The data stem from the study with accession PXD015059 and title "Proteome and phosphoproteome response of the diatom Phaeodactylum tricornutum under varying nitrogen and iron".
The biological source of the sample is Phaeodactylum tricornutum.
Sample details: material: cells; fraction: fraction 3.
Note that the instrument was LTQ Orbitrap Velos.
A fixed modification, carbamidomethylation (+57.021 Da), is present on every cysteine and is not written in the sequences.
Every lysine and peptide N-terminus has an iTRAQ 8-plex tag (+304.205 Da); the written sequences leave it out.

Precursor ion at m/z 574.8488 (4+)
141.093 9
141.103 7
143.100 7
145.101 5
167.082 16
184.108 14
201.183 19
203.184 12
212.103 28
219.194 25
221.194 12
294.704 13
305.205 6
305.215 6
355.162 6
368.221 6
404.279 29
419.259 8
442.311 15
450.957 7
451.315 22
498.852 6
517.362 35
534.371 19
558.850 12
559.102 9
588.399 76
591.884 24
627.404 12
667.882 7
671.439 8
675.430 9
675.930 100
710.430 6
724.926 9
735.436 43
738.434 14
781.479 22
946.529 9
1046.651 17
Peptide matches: {"VLAM[+15.9949]PNPADAIKK": "99%"}
Mods: oxidation on M4; Elemental formula: C82[13C]21H178N25[15N]3O27S; Theoretical neutral mass: 2295.3753 Da
Identified fragments: 675.93 = y7 2+; 588.40 = b3; 735.44 = b4; 517.36 = b2; 404.28 = b1; 212.10 = int(PN); 591.88 = y5 2+; 451.32 = y1; 781.48 = y9 2+; 534.37 = y4 2+; 442.31 = y2 2+; 184.11 = int(PN-CO); 627.40 = y6 2+; 558.85 = parent-CH4SO 4+; 946.53 = b6; 559.10 = parent-CH4SO 4+ isotope; 671.44 = b4-CH4SO; 450.96 = y7 3+; 498.85 = y3 2+; 305.22 = intact tag; 355.16 = int(PADA)